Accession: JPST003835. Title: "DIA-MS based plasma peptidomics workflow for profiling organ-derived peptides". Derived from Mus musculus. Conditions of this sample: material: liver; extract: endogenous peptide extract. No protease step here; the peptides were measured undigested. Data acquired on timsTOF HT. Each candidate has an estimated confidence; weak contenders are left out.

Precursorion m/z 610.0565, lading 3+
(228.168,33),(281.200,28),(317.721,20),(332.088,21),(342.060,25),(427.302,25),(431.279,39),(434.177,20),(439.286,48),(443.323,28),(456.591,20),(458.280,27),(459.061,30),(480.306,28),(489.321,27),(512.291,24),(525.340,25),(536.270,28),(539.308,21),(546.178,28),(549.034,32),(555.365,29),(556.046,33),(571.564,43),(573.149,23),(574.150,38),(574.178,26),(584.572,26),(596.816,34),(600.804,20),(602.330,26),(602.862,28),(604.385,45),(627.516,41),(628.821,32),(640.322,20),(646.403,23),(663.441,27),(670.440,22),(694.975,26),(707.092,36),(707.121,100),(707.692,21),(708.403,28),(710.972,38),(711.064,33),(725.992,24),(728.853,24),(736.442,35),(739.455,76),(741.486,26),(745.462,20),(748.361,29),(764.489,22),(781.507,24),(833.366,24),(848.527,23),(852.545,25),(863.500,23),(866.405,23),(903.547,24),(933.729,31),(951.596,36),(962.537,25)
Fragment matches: 512.291 (y4), 739.455 (y6), 852.545 (y7), 951.596 (y8), 427.302 (b4), 439.286 (b8++), 317.721 (b6-H2O++), 480.306 (b9-NH3++), 604.385 (p-NH3+++)
Proposed peptide: KGKLPKQPVIVKAKFF
Probability: 0.90
Modifications: none; Chemical formula: C90H150N22O18; Theoretical neutral mass: 1827.1498 Da; Precursor error: -1.2 ppm; Intensity explained: 17%; Bond coverage: 5 of 15; Protein match: Large ribosomal subunit protein uL15 (Rpl27a, P14115); Organism: Mus musculus; Residues whose order the peaks leave open: K1-L4, P5-P8, V11-K12, A13-F16